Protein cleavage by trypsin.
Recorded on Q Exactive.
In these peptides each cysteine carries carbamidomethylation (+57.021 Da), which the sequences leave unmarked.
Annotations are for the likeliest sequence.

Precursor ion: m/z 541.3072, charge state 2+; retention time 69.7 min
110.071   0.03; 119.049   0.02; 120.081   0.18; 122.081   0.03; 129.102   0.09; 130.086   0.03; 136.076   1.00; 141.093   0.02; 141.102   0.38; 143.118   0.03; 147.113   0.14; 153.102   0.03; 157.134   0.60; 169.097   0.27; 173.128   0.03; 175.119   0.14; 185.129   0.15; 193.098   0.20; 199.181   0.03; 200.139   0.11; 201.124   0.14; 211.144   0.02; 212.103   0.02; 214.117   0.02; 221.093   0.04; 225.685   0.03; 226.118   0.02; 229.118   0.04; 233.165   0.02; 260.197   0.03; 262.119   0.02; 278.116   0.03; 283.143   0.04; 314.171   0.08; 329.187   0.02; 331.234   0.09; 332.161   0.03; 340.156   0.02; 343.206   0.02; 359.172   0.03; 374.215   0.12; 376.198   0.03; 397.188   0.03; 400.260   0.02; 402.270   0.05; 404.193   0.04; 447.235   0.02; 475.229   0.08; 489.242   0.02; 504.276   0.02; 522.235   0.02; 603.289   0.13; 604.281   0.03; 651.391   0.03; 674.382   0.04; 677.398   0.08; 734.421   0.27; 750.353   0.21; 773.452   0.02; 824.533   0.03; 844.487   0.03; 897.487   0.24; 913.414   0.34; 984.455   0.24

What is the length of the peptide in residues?
It contains 11 residues.

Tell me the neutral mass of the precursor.
The expression (m/z − 1.00728) × 2 evaluates to 1080.600 Da.

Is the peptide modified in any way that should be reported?
No, none.

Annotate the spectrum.
y1 +K	147.113
y2 +L	260.197
y3 +A	331.234
y4 +A	402.270
y7 +GFA	677.398
y8 +G	734.421
y9 +Y	897.487
b2 +AI	185.129
y1-H2O	129.102
y1-NH3	130.086
a2	157.134
internal-YG-CO	193.098
internal-YG	221.093
internal-GGF	262.119
internal-YGG	278.116
Imm-F	120.081
Imm-Y	136.076

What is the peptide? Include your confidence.
1. AIYGGFAAALK (confident, 99%)

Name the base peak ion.
Assignment for m/z 136.076: Imm-Y, i.e. the immonium ion of tyrosine.

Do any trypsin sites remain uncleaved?
Zero.

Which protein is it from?
Methyltransferase (LOC101252680, A0A3Q7G6U9), residues 624 to 634.